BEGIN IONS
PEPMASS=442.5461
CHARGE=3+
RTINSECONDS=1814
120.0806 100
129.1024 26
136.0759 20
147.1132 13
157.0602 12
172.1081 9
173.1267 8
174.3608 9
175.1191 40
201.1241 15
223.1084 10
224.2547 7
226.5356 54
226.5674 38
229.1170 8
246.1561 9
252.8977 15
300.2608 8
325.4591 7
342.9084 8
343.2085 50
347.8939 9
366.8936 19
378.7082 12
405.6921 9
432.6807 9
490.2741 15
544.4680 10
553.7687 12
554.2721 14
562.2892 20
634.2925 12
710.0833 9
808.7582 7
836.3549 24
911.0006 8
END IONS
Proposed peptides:
1) SDFRDTNFPAR, probability 99%
Modified residues: none
Theoretical neutral mass: 1324.6160 Da
Cleavages seen: 5 of 10
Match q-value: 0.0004
Protein match: Beta-mannosidase B (FOMPIDRAFT_49536, S8EJV5)
Precursor neutral mass: 1324.616 Da
Assigned peaks: y_1 +R (175.1191) | y_2 +A (246.1561) | y_3 +P (343.2085) | y_3^2 (172.1081) | y_4 +F (490.2741) | y_9^2 (562.2892) | b_7 (836.3549) | y_9-NH3^2 (553.7687) | immonium F (120.0806) | y_9-NH3^2 13C (554.2721)

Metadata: The material is from Fomitopsis pinicola. Proteins were subjected to digestion with trypsin. Instrument = Orbitrap Exploris 480.